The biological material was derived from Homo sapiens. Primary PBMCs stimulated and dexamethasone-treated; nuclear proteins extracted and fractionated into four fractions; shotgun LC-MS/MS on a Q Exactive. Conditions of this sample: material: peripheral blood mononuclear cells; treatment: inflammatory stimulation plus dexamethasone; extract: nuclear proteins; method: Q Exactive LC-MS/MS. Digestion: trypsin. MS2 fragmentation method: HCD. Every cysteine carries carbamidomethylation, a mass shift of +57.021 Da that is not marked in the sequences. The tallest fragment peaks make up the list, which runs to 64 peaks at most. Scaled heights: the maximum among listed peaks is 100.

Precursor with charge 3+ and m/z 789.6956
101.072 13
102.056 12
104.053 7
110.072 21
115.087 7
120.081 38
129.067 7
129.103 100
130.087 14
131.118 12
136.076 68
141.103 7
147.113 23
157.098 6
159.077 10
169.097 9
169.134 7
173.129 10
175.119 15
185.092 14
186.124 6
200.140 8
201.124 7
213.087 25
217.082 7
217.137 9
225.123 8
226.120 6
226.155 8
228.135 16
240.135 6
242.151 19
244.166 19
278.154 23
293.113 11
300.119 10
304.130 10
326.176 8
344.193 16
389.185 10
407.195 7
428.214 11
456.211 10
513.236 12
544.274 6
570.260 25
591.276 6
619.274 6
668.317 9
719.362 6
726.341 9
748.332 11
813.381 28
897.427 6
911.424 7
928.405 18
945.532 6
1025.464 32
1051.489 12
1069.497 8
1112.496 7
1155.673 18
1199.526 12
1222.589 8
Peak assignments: 101.072: imm Q; 102.056: imm E; 104.053: imm M; 120.081: imm F; 129.103: y1-H2O+; 130.087: y1-NH3+; 136.076: imm Y; 147.113: y1+; 157.098: int GV; 159.077: int GT; 173.129: int TV-CO; 185.092: int SP; 200.140: b2+; 201.124: int TV; 213.087: int PD; 217.082: int DT; 278.154: y2+; 293.113: int YE; 300.119: int SPD; 389.185: y3-H2O+; 407.195: y3+; 456.211: b8++; 513.236: y9++; 544.274: b5+; 570.260: y4+; 619.274: int PDSGVY; 726.341: y6+; 813.381: y7+; 911.424: b8+; 928.405: y8+; 1025.464: y9+; 1051.489: b10-H2O+; 1069.497: b10+; 1112.496: y10+; 1199.526: y11+
Putative peptide: AKDTQGFYGTVSSPDSGVYEMK (prob. 0.99)
Mods: none | Monoisotopic mass: 2366.0736 Da | Bonds covered: 14 of 21 | Protein: Protein mono-ADP-ribosyltransferase PARP14 (PARP14, Q460N5)